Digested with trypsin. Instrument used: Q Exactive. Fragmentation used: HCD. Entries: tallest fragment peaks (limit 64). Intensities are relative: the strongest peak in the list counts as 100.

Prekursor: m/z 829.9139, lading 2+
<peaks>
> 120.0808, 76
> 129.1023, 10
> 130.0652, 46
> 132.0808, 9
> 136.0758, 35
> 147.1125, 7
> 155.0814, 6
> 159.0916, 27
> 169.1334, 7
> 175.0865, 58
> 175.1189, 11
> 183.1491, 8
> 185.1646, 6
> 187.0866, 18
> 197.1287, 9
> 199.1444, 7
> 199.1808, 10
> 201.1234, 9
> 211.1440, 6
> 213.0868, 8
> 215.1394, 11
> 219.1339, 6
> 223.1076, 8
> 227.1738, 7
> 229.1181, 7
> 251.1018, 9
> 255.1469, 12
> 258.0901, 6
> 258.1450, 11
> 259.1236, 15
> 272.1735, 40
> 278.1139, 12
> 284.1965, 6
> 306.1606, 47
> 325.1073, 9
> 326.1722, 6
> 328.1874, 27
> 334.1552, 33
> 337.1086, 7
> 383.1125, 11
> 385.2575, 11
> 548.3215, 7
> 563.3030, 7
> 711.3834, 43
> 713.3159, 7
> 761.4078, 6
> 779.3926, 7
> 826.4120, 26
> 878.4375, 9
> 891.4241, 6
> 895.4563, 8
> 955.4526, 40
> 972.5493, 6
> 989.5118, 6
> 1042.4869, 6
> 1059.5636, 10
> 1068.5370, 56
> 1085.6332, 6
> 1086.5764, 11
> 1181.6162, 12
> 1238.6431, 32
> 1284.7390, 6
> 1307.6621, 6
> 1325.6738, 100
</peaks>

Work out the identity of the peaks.
mz,ion
175.1189,y(1)
272.1735,y(2)
385.2575,y(3)
548.3215,y(4)
711.3834,y(5)
826.4120,y(6)
955.4526,y(7)
1068.5370,y(8)
1181.6162,y(9)
1238.6431,y(10)
1325.6738,y(11)
334.1552,b(2)
255.1469,y(2)-NH3
1307.6621,y(11)-H2O
306.1606,a(2)
183.1491,int. LP-CO
199.1808,int. LL-CO
211.1440,int. LP
227.1738,int. LL
258.1450,int. SGL
284.1965,int. GLL
120.0808,F immonium
136.0758,Y immonium
159.0916,W immonium

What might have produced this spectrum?
FWSGLLEDYYLPR, 0.99